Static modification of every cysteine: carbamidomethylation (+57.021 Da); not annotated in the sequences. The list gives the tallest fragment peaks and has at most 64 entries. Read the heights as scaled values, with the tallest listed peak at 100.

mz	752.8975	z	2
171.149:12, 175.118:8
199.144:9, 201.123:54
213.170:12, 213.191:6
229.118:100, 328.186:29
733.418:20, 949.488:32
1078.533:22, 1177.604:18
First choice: VEVVETDGTVVTTR, 0.90
Mods: none; Calculated monoisotopic mass: 1503.7781 Da; Mass error: +1.6 ppm; Matched intensity: 94%; Precursor neutral mass: 1503.780 Da
Fragment annotation: int(VV-CO) 171.149; y1 175.118; int(VV) 199.144; a2 201.123; b2 229.118; b3 328.186; y7 733.418; y9 949.488; y10 1078.533; y11 1177.604

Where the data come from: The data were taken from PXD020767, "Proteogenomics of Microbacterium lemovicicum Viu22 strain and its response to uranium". Sample source (organism): Microbacterium sp. LEw-1055. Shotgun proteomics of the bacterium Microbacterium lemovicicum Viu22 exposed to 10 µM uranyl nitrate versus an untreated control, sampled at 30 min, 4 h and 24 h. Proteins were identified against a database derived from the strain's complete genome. Experimental condition: strain: Viu22. Digestion was done with trypsin. The instrument in this experiment was Q Exactive HF.